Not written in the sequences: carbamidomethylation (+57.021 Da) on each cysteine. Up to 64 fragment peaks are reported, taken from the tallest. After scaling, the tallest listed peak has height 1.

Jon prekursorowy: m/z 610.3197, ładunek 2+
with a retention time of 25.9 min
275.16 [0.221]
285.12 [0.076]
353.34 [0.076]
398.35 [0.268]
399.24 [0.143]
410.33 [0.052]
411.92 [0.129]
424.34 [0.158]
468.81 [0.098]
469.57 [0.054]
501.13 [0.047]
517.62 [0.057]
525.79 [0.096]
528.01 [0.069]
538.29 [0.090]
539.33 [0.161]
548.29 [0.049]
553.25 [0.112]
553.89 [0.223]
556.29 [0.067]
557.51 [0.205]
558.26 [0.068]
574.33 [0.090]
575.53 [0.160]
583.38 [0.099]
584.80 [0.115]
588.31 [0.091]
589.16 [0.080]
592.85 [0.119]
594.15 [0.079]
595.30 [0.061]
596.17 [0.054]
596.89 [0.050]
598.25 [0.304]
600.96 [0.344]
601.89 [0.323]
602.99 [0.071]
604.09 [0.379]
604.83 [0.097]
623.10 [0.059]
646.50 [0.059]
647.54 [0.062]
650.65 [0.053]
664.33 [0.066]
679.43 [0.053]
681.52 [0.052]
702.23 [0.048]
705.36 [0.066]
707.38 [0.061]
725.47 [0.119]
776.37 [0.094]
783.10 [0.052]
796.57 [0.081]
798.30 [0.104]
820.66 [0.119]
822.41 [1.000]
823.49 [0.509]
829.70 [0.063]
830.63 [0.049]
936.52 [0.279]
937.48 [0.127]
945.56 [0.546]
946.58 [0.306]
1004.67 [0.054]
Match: LGLNPSVDYNK (confidence 0.99)
Modifications: none
Elemental formula: C54H86N14O18
Monoisotopic mass: 1218.6245 Da
Cleavages seen: 6 of 10
Taxon: Eubacterium limosum
Stretches of unproven order: G2-L3, S6-V7, Y9-K11
What each peak is:
275.16 [0.221] "none"
285.12 [0.076] "none"
353.34 [0.076] "none"
398.35 [0.268] "b4"
399.24 [0.143] "none"
410.33 [0.052] "none"
411.92 [0.129] "y7^2+"
424.34 [0.158] "y3"
468.81 [0.098] "y8^2+"
469.57 [0.054] "none"
501.13 [0.047] "none"
517.62 [0.057] "none"
525.79 [0.096] "none"
528.01 [0.069] "none"
538.29 [0.090] "none"
539.33 [0.161] "y4"
548.29 [0.049] "none"
553.25 [0.112] "none"
553.89 [0.223] "y10^2+"
556.29 [0.067] "none"
557.51 [0.205] "none"
558.26 [0.068] "none"
574.33 [0.090] "none"
575.53 [0.160] "none"
583.38 [0.099] "none"
584.80 [0.115] "none"
588.31 [0.091] "none"
589.16 [0.080] "none"
592.85 [0.119] "none"
594.15 [0.079] "none"
595.30 [0.061] "none"
596.17 [0.054] "none"
596.89 [0.050] "none"
598.25 [0.304] "none"
600.96 [0.344] "prec-18^2+"
601.89 [0.323] "none"
602.99 [0.071] "none"
604.09 [0.379] "none"
604.83 [0.097] "none"
623.10 [0.059] "none"
646.50 [0.059] "none"
647.54 [0.062] "none"
650.65 [0.053] "none"
664.33 [0.066] "none"
679.43 [0.053] "none"
681.52 [0.052] "b7"
702.23 [0.048] "none"
705.36 [0.066] "none"
707.38 [0.061] "y6-18"
725.47 [0.119] "y6"
776.37 [0.094] "none"
783.10 [0.052] "none"
796.57 [0.081] "b8"
798.30 [0.104] "none"
820.66 [0.119] "none"
822.41 [1.000] "y7"
823.49 [0.509] "y7 13C"
829.70 [0.063] "none"
830.63 [0.049] "none"
936.52 [0.279] "y8"
937.48 [0.127] "y8 13C"
945.56 [0.546] "none"
946.58 [0.306] "none"
1004.67 [0.054] "none"

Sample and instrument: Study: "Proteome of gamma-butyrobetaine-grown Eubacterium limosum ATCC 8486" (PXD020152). The sample was taken from Eubacterium limosum. Conditions of this sample: strain: ATCC 8486; genome: CP019962.1; material: cells; treatment: gamma-butyrobetaine as growth substrate; dose: 50 mM; medium: defined anaerobic low salt medium. Digestion was done with trypsin. Instrument of acquisition: Orbitrap Fusion. Expect fragment mass errors of up to 0.5 m/z.